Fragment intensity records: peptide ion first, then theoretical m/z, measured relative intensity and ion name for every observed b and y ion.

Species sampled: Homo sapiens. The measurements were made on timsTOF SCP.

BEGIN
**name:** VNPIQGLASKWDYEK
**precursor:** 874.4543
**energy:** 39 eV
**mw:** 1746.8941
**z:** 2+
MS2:
1196.595 [39] "y10"
1026.489 [39] "y8"
868.420 [55] "y6"
793.457 [53] "b8"
740.325 [58] "y5"
722.420 [60] "b7"
609.336 [76] "b6"
554.246 [47] "y4"
552.314 [21] "b5"
439.219 [61] "y3"
424.255 [18] "b4"
311.171 [100] "b3"
END

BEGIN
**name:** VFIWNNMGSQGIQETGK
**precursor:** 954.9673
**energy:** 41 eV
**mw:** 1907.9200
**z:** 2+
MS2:
1363.627 [40] "y13"
1249.584 [26] "y12"
1135.541 [42] "y11"
1004.501 [47] "y10"
947.479 [73] "y9"
905.434 [60] "b7"
860.447 [58] "y8"
774.393 [33] "b6"
732.389 [68] "y7"
675.367 [57] "y6"
660.350 [42] "b5"
562.283 [100] "y5"
546.307 [24] "b4"
434.225 [73] "y4"
360.228 [52] "b3"
305.182 [41] "y3"
247.144 [51] "b2"
END

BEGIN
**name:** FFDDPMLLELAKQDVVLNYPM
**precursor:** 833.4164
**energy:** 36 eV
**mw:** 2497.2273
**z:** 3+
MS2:
1277.656 [79] "y11"
1126.569 [79] "b19++"
1108.502 [94] "b9"
979.459 [59] "b8"
881.940 [62] "b15++"
866.375 [83] "b7"
832.405 [60] "b14++"
639.332 [65] "y11++"
637.301 [90] "y5"
525.198 [97] "b4"
410.174 [96] "y3"
410.171 [100] "b3"
295.144 [85] "b2"
247.111 [51] "y2"
END

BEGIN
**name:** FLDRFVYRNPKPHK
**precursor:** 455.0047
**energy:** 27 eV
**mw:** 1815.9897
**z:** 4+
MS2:
876.516 [61] "y7"
767.420 [45] "b12++"
720.415 [45] "y6"
679.356 [44] "b5"
606.320 [66] "b9++"
569.828 [59] "y9++"
532.288 [52] "b4"
520.293 [100] "y8++"
381.224 [43] "y3"
284.172 [38] "y2"
END

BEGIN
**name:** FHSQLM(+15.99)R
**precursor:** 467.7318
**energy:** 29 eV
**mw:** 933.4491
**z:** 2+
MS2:
787.388 [34] "y6"
650.329 [100] "y5"
613.309 [40] "b5"
563.297 [17] "y4"
500.225 [43] "b4"
435.238 [35] "y3"
372.167 [15] "b3"
322.154 [42] "y2"
285.135 [72] "b2"
END

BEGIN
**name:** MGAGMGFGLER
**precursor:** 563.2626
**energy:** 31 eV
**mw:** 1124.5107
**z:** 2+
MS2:
994.477 [46] "y10"
937.456 [30] "y9"
866.419 [55] "y8"
809.397 [37] "y7"
678.357 [100] "y6"
652.258 [49] "b7"
621.336 [59] "y5"
474.267 [74] "y4"
448.168 [31] "b5"
317.128 [29] "b4"
304.162 [55] "y2"
260.106 [49] "b3"
END

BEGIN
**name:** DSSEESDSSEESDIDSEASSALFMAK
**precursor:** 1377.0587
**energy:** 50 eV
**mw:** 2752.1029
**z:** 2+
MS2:
925.481 [31] "y9"
924.307 [27] "b9"
837.274 [23] "b8"
609.343 [100] "y5"
349.190 [32] "y3"
END

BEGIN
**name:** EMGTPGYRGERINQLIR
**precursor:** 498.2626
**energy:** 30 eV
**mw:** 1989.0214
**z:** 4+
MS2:
786.442 [100] "y13++"
756.473 [40] "y6"
737.916 [62] "y12++"
643.389 [42] "y5"
549.823 [26] "y9++"
456.791 [58] "y7++"
401.287 [29] "y3"
318.112 [59] "b3"
288.203 [39] "y2"
END

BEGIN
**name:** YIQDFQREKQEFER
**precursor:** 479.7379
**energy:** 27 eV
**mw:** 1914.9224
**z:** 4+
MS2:
836.426 [41] "y6"
820.395 [84] "y12++"
756.365 [100] "y11++"
708.331 [56] "y5"
698.852 [47] "y10++"
625.318 [97] "y9++"
580.273 [54] "y4"
451.230 [31] "y3"
405.213 [77] "b3"
277.155 [69] "b2"
END

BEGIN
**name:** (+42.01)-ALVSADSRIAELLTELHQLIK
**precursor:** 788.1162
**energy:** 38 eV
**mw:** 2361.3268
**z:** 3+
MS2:
1268.684 [46] "b12"
1125.147 [42] "y20++"
1094.657 [36] "y9"
1019.071 [74] "y18++"
981.573 [27] "y8"
975.555 [69] "y17++"
880.525 [67] "y7"
751.482 [47] "y6"
638.398 [66] "y5"
501.340 [73] "y4"
491.290 [100] "y8++"
478.264 [36] "b9++"
END

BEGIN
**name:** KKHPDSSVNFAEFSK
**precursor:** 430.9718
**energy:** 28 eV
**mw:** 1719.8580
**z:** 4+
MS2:
993.511 [43] "b9"
780.400 [59] "b7"
728.361 [53] "y6"
581.293 [79] "y5"
510.256 [67] "y4"
497.259 [88] "b9++"
440.238 [88] "b8++"
394.256 [98] "b3"
390.704 [56] "b7++"
381.213 [47] "y3"
234.145 [100] "y2"
END

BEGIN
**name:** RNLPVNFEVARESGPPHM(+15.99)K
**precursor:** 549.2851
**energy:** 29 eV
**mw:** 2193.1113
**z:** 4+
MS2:
898.409 [35] "y8"
807.888 [39] "y14++"
785.410 [39] "b14++"
750.867 [47] "y13++"
694.399 [53] "b6"
677.333 [87] "y12++"
625.313 [34] "y5"
612.811 [40] "y11++"
580.357 [46] "b5"
563.277 [56] "y10++"
528.260 [41] "y4"
431.207 [47] "y3"
384.235 [100] "b3"
271.151 [37] "b2"
241.148 [56] "b4++"
END

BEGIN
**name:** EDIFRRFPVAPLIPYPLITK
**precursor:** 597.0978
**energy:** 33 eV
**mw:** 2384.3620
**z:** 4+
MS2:
831.497 [56] "y7"
777.943 [98] "b13++"
734.445 [55] "y6"
721.401 [62] "b12++"
616.333 [74] "b10++"
571.381 [75] "y5"
416.252 [100] "y7++"
358.161 [7] "b3"
END

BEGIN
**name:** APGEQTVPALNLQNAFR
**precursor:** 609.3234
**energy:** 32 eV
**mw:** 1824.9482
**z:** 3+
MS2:
1143.627 [42] "y10"
1046.574 [56] "y9"
975.537 [34] "y8"
964.510 [27] "b10"
862.453 [46] "y7"
851.426 [85] "b9"
780.389 [47] "b8"
748.410 [67] "y6"
683.336 [53] "b7"
635.326 [100] "y5"
584.267 [44] "b6"
572.317 [38] "y10++"
507.267 [63] "y4"
483.220 [41] "b5"
393.224 [55] "y3"
374.709 [44] "y6++"
355.161 [59] "b4"
322.187 [47] "y2"
END